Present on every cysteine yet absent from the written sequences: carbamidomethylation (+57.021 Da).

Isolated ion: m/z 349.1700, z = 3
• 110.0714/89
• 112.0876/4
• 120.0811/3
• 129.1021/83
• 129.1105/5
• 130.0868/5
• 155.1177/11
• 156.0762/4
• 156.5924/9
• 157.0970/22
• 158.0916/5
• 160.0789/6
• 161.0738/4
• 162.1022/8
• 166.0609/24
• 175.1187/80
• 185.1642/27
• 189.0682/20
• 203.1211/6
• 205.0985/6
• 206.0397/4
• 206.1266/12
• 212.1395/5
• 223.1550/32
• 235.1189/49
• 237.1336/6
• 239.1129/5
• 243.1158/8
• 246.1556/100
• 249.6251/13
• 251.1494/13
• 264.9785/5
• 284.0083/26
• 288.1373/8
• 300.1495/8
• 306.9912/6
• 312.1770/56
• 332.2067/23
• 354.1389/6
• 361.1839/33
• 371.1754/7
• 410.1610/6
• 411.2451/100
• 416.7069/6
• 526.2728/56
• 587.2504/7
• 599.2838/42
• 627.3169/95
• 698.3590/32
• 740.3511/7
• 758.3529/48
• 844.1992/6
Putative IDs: {"MGVMTDVHR": "secure, 99%"}
Modifications: none; Chemical formula: C42H72N14O13S2; Calculated mass: 1044.4845 Da; Intensity explained: 56%; Backbone bonds with an ion: 7 of 8; Source protein: Non-structural maintenance of chromosomes element 1 homolog (NSMCE1, Q8WV22); Organism: Homo sapiens; Measured neutral mass: 1044.488 Da; Order taken from the database: M1-G2
Interpreted peaks: 110.0714 is immonium H | 112.0876 is immonium R-NH3 | 129.1021 is internal GV-CO | 156.5924 is y2++ | 157.0970 is internal GV | 158.0916 is y1-NH3 | 161.0738 is a2 | 175.1187 is y1 | 189.0682 is b2 | 206.1266 is y3++ | 237.1336 is internal VH | 288.1373 is b3 | 312.1770 is y2 | 411.2451 is y3 | 526.2728 is y4 | 627.3169 is y5 | 740.3511 is y6-H2O | 758.3529 is y6

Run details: The sample was prepared from Homo sapiens. Enzymatic digestion was performed using trypsin. The fragments were produced by HCD.